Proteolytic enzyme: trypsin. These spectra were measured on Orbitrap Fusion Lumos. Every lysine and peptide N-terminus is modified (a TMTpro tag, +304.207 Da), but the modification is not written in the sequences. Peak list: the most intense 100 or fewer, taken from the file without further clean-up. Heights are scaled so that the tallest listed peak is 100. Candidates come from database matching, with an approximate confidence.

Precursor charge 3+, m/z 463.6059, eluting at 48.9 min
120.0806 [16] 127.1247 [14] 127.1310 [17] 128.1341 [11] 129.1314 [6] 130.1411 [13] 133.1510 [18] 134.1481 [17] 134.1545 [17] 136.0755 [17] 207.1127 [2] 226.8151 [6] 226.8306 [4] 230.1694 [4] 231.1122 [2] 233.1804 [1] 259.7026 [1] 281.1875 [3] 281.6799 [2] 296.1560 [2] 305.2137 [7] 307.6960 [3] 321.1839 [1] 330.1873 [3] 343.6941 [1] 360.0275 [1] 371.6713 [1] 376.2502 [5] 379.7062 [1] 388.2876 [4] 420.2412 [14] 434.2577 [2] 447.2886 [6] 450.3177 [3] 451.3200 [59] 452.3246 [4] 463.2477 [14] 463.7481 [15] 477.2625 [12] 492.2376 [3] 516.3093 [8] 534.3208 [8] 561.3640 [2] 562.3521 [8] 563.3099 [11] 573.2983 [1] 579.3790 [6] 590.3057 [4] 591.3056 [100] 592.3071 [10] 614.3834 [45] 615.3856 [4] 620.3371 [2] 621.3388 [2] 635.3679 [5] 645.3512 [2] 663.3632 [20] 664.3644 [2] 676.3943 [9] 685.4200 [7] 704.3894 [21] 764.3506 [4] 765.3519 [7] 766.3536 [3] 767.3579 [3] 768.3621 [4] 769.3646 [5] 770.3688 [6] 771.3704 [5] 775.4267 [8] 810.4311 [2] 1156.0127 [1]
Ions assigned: 451.3200 is y1; 614.3834 is y2; 307.6960 is y2++; 685.4200 is y3; 420.2412 is b1; 477.2625 is b2; 591.3056 is b3; 704.3894 is b4; 775.4267 is b5; 573.2983 is b3-H2O; 563.3099 is a3; 676.3943 is a4; 136.0755 is Imm-Y; 305.2137 is tag ion; 127.1247 is reporter; 127.1310 is reporter; 128.1341 is reporter; 129.1314 is reporter; 130.1411 is reporter; 133.1510 is reporter; 134.1481 is reporter; 134.1545 is reporter; 452.3246 is y1 iso1; 592.3071 is b3 iso1; 615.3856 is y2 iso1
Likeliest peptide: N(+0.98)GNLAYK
Certainty: near certain
Theoretical neutral mass: 1387.7957 Da
Mass error: +0.2 ppm
Bonds covered: 6 of 6
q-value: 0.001
Order not fixed by the main ion series: none